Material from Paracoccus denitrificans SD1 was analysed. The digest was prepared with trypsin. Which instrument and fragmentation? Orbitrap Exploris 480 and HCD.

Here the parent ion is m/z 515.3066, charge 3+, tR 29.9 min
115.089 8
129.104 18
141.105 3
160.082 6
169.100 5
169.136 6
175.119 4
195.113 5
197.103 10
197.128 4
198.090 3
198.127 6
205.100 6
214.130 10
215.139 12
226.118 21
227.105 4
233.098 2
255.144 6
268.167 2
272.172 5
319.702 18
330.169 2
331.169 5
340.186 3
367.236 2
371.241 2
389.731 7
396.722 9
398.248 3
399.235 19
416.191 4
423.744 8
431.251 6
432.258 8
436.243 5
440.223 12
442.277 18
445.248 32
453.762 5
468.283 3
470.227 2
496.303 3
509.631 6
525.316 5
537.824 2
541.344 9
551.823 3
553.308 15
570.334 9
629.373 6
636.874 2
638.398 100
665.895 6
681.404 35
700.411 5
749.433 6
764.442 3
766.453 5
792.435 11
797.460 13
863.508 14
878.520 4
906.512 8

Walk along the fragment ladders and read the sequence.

From precursor m/z 515.3066 and charge 3+, the neutral mass comes to 1542.898 Da.

y series, read from the C-terminus, starting from water plus a proton (19.018):
y1 175.119: +156.101 = R
y2 272.172: +97.053 = P
y3 371.241: +99.069 = V
y4 442.277: +71.036 = A
y5 541.344: +99.067 = V
y6 638.398: +97.054 = P
y7 766.453: +128.055 = Q
y8 863.508: +97.055 = P
Between the last y ion and the whole peptide (MH+): 680.40 = residues left unassigned

b series, reading in from the N-terminus, initial value a proton (1.007):
b2 214.130: +213.123 = a gap, perhaps G + R, or N + V
b4 440.223: +226.093 = a gap, perhaps E + P
b5 553.308: +113.085 = L/I
b6 681.404: +128.096 = K
b8 906.512: +225.108 = a gap, perhaps P + Q

These singly charged ions give only part of the sequence: [213.123 Da][226.093 Da]LKPQPVAVPR. Leu and Ile weigh the same, so both are written L.

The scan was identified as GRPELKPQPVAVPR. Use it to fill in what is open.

213.123: GR, 213.123 by calculation
226.093: PE, 226.095 by calculation
The peptide's calculated mass is 1542.899 Da.

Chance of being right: 99%
Fragment ions: y1 = 175.119, y2 = 272.172, y3 = 371.241, y4 = 442.277, y5 = 541.344, y6 = 638.398, y6^2+ = 319.702, y7 = 766.453, y8 = 863.508, y8^2+ = 432.258, y9^2+ = 496.303, y12^2+ = 665.895, b2 = 214.130, b4 = 440.223, b5 = 553.308, b6 = 681.404, b7^2+ = 389.731, b8 = 906.512, b8^2+ = 453.762, b10^2+ = 551.823, b12^2+ = 636.874, y2-NH3 = 255.144, y7-NH3 = 749.433, y8-NH3^2+ = 423.744, b2-NH3 = 197.103, b8-NH3^2+ = 445.248, a5 = 525.316, a8 = 878.520, p-NH3^3+ = 509.631, int PV = 197.128, int PQ = 226.118, int PVA = 268.167, int PEL = 340.186, int PVAV = 367.236, int PELK = 468.283